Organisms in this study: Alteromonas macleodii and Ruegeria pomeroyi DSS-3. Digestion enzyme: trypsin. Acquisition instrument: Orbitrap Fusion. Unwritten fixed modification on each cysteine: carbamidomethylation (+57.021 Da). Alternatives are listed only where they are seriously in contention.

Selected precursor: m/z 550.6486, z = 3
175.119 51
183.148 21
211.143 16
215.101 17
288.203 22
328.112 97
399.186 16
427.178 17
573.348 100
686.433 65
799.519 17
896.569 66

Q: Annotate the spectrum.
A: 175.119: y1, 288.203: y2, 573.348: y4, 686.433: y5, 799.519: y6, 896.569: y7, 215.101: b2, 183.148: int. LP-CO, 211.143: int. LP, 328.112: int. PDD, 427.178: int. PDDV

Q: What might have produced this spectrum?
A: VDLPDDVPLLWVLR
Confidence in the match: firm
Lower-ranked matches: none close